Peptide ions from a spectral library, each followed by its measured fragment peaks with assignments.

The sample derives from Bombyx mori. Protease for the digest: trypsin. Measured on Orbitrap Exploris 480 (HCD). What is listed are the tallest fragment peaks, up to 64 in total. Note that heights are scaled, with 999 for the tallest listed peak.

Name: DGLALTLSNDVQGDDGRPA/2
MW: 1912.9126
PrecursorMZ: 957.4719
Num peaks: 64
157.134 54 internal LA-CO
159.092 52
171.114 42 internal GL
175.120 88
185.130 83 internal LA
187.109 122 y2+
187.145 97 internal LT-CO
197.130 63 internal LT-H2O
215.141 118 internal LT
241.121 48
242.151 95 internal GLA
246.184 46
249.161 93
253.193 38
258.147 118 a3+
268.168 76 internal ALT-H2O
286.142 720 b3+
286.178 74 internal ALT
339.168 42 b4-H2O+
354.203 76
357.179 578 b4+
369.179 54
400.233 348 y4+
425.244 95
432.262 49
440.218 142
442.269 95 a5+
458.223 60
470.266 130 b5+
482.266 50
515.262 216 y5+
529.318 194
543.315 40 a6+
553.302 337 b6-H2O+
571.314 111 b6+
630.288 47 y6+
666.393 89 b7-H2O+
687.309 330 y7+
797.365 52 y8-H2O+
798.347 94 y8-NH3+
815.371 265 y8+
825.371 43
914.438 296 y9+
929.427 46
939.441 54
948.455 38
983.451 66
1029.468 201 y10+
1044.437 54
1096.529 44
1097.546 54
1143.510 338 y11+
1180.590 79
1213.525 92 y12-NH3+
1230.543 999 y12+
1258.582 46
1326.598 43 y13-NH3+
1343.627 549 y13+
1426.678 52 y14-H2O+
1427.652 91 y14-NH3+
1444.677 731 y14+
1540.755 39
1557.756 212 y15+
1628.807 58 y16+
Estimated probability: 0.99

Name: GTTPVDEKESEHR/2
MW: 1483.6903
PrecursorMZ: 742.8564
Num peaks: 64
159.078 50 b2+
169.135 353
171.114 35
175.120 221 y1+
196.110 76
197.130 389
214.121 37
224.104 60
226.120 107
227.104 143
228.278 33
242.115 269 b3-H2O+
244.130 64
280.167 52 internal TPV-H2O
296.199 207
297.121 278
298.178 131 internal TPV
312.179 182 y2+
313.150 52
315.132 76
365.184 40
379.237 35
383.195 237
397.247 143
413.206 38 internal TPVD
414.204 60
430.196 47
441.205 61
446.243 175
464.253 399
482.264 978
493.246 38
499.293 133
511.253 208
515.236 76 y8++
528.257 160 y4+
556.319 40
564.768 63 y9++
565.277 44
569.299 36 internal PVDEK
582.330 140
592.313 490
593.299 34
604.292 58 y10-H2O++
610.324 719
613.299 839 y10++
626.320 204
654.818 86 y11-H2O++
657.299 190 y5+
663.826 129 y11++
678.348 35
707.374 37
708.360 33
725.388 999
733.851 77 precursor-H2O++
785.395 210 y6+
896.421 44 y7-H2O+
914.437 280 y7+
1012.446 35 y8-NH3+
1029.468 441 y8+
1051.476 34
1128.532 129 y9+
1225.588 526 y10+
1326.644 33 y11+
Estimated probability: 0.99